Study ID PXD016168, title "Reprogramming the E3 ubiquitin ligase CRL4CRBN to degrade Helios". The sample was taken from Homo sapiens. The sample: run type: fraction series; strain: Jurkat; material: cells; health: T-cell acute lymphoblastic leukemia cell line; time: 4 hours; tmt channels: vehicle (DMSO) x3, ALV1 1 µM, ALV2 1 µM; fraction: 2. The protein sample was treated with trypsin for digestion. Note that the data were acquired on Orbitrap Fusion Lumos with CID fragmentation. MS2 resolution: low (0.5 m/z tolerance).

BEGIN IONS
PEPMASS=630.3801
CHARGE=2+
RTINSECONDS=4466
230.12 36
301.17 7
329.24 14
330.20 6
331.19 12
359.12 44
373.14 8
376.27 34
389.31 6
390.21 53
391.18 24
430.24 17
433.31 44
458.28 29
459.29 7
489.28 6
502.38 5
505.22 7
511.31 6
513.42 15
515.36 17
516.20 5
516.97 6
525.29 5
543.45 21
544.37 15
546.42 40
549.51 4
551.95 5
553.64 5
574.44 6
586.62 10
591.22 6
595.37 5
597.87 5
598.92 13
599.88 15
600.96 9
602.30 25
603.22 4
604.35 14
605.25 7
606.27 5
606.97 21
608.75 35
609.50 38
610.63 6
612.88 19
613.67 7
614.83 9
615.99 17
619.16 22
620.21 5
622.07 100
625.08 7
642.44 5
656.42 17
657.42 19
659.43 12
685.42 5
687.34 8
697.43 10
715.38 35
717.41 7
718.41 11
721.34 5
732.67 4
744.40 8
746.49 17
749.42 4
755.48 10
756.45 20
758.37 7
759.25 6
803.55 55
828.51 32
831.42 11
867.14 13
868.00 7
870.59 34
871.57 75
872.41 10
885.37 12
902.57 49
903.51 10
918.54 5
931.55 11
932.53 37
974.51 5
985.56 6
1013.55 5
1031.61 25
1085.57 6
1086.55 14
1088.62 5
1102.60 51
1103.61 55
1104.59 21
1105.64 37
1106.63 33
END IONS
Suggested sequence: [TMT6plex]-VTLIVDNTR (prob. 0.98)
Modified residues: a TMT 6/10/11-plex tag on the N-terminus
Precursor error: +0.7 ppm
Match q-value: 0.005
Protein match: BTB/POZ domain-containing protein 10 (BTBD10, Q9BSF8)
Location: 169-177
Taxon: Homo sapiens
Observed mass: 1258.746 Da
Residues whose order the peaks leave open: N7-T8
Assigned peaks: a1 at 301.17; b1 at 329.24; y6²⁺ at 359.12; y3-NH3 at 373.14; y3 at 390.21; b2 at 430.24; y4 at 505.22; a3 at 515.36; b3-H2O at 525.29; b3 at 543.45; y5 at 604.35; b4 at 656.42; y6 at 717.41; b5 at 755.48; b6 at 870.59; y8 at 931.55; b8 at 1085.57